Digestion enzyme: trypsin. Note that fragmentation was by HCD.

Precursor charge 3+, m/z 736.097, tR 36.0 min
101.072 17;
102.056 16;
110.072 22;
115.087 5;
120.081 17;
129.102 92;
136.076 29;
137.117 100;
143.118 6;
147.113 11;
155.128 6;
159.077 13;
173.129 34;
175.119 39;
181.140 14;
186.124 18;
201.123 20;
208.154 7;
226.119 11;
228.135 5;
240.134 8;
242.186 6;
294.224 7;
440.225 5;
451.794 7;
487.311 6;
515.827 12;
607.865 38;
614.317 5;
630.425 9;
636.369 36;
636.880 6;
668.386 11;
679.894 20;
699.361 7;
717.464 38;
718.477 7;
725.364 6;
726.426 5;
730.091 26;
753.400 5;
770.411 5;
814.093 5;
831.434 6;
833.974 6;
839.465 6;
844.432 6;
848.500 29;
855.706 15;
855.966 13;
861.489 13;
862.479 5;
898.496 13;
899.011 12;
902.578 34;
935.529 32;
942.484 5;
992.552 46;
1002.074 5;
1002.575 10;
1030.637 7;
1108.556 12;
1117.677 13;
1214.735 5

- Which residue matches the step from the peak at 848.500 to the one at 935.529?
  For a gap of 87.029, the match is serine (S), with residue mass 87.032.

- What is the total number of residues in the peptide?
  22 residues long.

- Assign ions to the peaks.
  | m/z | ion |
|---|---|
| 175.119 | y1 |
| 630.425 | y5 |
| 717.464 | y6 |
| 902.578 | y8 |
| 451.794 | y8 2+ |
| 487.311 | y9 2+ |
| 1030.637 | y10 |
| 515.827 | y10 2+ |
| 1117.677 | y11 |
| 1214.735 | y12 |
| 607.865 | y12 2+ |
| 636.369 | y13 2+ |
| 679.894 | y14 2+ |
| 440.225 | b4 |
| 848.500 | b8 |
| 935.529 | b9 |
| 992.552 | b10 |
| 839.465 | b18 2+ |
| 1002.074 | y20-NH3 2+ |
| 102.056 | a1 |
| 159.077 | a2 |
| 730.091 | parent-H2O 3+ |
| 173.129 | internal LS-CO |
| 186.124 | internal GK |
| 201.123 | internal LS |
| 242.186 | internal LK |
| 1002.575 | y20-NH3 2+ M+1 |

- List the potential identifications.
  {"[+42.0106]-SGPRPVVLSGPSGAGKSTLLKR": "99%"}

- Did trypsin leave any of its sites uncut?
  2: after K16 and K21.

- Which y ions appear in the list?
  y1, y5, y6, y8, y9, y10, y11, y12, y13 and y14.

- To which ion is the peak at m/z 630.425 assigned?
  The ion y5 accounts for m/z 630.425: the last 5 residues (TLLKR), charge 1+.